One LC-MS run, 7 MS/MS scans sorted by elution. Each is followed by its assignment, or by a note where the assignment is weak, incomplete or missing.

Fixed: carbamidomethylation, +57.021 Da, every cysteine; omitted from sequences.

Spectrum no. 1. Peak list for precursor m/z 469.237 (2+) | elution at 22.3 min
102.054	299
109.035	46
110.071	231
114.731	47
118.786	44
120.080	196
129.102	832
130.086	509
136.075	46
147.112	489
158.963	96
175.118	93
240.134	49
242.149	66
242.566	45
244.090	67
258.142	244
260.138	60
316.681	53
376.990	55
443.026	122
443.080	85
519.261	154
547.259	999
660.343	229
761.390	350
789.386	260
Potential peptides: unidentified

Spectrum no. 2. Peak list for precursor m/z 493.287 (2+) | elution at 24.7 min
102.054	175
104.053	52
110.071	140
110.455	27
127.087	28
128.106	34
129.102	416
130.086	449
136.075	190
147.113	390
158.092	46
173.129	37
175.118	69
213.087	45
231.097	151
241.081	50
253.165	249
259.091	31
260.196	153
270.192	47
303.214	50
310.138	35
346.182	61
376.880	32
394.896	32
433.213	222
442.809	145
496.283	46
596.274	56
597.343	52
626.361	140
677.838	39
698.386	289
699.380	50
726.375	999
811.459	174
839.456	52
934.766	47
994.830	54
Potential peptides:
- LRPETEIK, probability 80%
Matched peaks:
mz,ion
102.054,immonium E
129.102,y1-H2O
130.086,y1-NH3
147.113,y1
213.087,int ET-H2O
231.097,int ET
253.165,b2-NH3
260.196,y2
270.192,b2
496.283,b4
597.343,b5
726.375,b6
811.459,a7
839.456,b7

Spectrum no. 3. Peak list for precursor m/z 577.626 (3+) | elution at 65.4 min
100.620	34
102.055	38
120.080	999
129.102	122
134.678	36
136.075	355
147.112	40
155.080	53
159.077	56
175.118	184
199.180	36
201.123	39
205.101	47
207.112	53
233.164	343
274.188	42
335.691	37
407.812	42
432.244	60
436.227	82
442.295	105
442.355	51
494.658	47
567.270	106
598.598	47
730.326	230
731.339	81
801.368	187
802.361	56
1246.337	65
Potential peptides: unidentified

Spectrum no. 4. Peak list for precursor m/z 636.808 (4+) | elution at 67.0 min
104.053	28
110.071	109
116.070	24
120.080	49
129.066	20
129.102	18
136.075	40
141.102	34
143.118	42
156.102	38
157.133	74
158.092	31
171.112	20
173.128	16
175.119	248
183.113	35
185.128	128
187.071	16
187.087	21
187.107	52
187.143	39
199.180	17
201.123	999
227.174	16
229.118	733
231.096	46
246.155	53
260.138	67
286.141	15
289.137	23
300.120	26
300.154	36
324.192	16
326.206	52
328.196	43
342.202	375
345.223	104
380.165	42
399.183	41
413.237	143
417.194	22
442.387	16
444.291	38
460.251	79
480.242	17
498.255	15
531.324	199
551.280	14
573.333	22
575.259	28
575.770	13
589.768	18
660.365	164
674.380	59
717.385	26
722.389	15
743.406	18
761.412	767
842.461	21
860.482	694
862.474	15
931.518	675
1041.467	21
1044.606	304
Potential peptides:
- NQHVFSVNDHLMSMMVTIDAVR, probability 90%
Matched peaks:
mz,ion
104.053,immonium M
110.071,immonium H
120.080,immonium F
158.092,y1-NH3
175.119,y1
328.196,y3-NH3
345.223,y3
380.165,b3
460.251,y4
573.333,y5
589.768,b10^2
674.380,y6
1041.467,b9
Looks chimeric with: DILAVTESVVAR, 2+, precursor 636.86. Ions: b2 229.118, y2 246.155, b3 342.202, b4 413.237, y4 444.291, y5 531.324, y6 660.365, y7 761.412, y8 860.482, y9 931.518, y10 1044.606

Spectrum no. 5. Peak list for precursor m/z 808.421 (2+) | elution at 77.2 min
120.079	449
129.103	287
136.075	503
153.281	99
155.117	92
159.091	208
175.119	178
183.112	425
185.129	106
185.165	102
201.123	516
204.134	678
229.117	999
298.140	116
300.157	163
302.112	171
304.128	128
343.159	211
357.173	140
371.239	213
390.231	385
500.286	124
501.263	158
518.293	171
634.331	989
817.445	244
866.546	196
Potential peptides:
- IDLDNLDWLQSVGK, probability 90%
Matched peaks:
mz,ion
129.103,y1-H2O
159.091,immonium W
201.123,a2
204.134,y2
229.117,b2
302.112,int DW
343.159,int LDN
390.231,y4
500.286,y5-H2O
501.263,y5-NH3
518.293,y5
817.445,y7

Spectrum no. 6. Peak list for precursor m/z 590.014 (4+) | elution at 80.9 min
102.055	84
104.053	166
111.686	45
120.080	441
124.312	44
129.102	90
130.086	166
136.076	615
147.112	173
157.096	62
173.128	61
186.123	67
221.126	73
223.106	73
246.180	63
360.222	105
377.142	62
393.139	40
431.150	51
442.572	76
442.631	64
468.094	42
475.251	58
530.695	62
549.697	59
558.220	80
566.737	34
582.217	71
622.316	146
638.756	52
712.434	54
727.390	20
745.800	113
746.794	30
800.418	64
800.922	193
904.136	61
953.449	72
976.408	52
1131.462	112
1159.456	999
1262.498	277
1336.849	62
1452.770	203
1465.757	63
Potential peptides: no reliable match

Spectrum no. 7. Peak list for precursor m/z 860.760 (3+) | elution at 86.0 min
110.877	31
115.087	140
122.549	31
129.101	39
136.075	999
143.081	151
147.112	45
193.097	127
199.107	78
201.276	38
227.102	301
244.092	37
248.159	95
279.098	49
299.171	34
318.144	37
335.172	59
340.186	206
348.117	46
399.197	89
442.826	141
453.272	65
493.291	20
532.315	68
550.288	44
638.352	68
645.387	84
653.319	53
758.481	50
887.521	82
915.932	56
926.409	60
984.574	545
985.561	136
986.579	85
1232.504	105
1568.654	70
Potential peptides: not identified

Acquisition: Sample details: material: cell pellet. Enzyme: trypsin. For these measurements the instrument was Q Exactive.